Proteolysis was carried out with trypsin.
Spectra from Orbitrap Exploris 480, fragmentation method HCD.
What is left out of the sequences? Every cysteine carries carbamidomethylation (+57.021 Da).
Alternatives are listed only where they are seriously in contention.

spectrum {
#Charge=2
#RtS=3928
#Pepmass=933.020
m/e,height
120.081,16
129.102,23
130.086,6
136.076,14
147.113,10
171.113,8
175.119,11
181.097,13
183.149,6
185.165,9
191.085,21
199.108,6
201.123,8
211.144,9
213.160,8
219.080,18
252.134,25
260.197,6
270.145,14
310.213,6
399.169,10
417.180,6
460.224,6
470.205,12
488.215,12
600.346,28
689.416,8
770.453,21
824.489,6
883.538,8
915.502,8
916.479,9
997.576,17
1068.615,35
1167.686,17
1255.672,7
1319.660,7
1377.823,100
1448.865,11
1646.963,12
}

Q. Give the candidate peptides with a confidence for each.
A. M(+15.99)APTAPLVANLGLPQVTR (99%)

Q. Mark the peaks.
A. int VA = 171.113 | y1 = 175.119 | int PT-H2O = 181.097 | int PL-CO = 183.149 | int LV-CO = 185.165 | a2 = 191.085 | int PT = 199.108 | int VT = 201.123 | int PL = 211.144 | int LV = 213.160 | b2 = 219.080 | b3-CH4SO = 252.134 | int APT = 270.145 | int PLV = 310.213 | b4-H2O = 399.169 | b4 = 417.180 | a5 = 460.224 | b5-H2O = 470.205 | b5 = 488.215 | y5 = 600.346 | y13^2+ = 689.416 | y7 = 770.453 | y8 = 883.538 | y9 = 997.576 | y10 = 1068.615 | y11 = 1167.686 | y13 = 1377.823 | y14 = 1448.865 | y16 = 1646.963

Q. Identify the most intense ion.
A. m/z 1377.823 is labelled y13, which refers to the last 13 residues (PLVANLGLPQVTR), charge 1+.

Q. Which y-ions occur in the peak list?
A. y1, y5, y7, y8, y9, y10, y11, y13, y14 and y16.

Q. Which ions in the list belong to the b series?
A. b2, b4 and b5.

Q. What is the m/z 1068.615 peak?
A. m/z 1068.615: y10, the last 10 residues (ANLGLPQVTR), charge 1+.